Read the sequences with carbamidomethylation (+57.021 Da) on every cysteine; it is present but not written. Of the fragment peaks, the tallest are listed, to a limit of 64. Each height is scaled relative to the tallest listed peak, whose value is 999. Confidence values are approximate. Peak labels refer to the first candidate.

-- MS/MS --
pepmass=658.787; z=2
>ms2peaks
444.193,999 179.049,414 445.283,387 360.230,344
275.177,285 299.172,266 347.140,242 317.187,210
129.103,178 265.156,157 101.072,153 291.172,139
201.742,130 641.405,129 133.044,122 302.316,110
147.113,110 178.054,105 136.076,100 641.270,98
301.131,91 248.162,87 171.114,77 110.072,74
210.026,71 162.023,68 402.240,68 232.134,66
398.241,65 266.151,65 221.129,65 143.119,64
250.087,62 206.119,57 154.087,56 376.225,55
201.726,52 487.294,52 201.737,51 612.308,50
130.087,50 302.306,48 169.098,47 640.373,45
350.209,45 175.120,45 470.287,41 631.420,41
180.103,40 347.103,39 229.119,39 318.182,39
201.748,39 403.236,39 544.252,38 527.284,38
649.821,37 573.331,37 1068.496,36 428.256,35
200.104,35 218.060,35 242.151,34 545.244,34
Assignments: 179.049 is y1, 250.087 is y2, 347.140 is y3, 444.193 is y4, 171.114 is b2, 299.172 is b3, 398.241 is b4, 527.284 is b5, 143.119 is a2, 266.151 is internal PPA, 347.103 is internal EGC, 101.072 is Q immonium, 133.044 is C(cam) immonium
Peptide: GLQVEGCEPPAC (prob. 99%)
Theoretical neutral mass: 1315.5537 Da; Share of listed intensity explained: 38%; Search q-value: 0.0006; From protein: Thimet oligopeptidase (THOP1, Q1JPJ8); Precursor neutral mass: 1315.559 Da; Stretches of unproven order: G1-L2, G6-E8

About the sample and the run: The sample comes from Bos taurus. The sample: material: in vitro matured oocytes (pool of 200). Cleavage enzyme: trypsin. These spectra were measured on Q Exactive.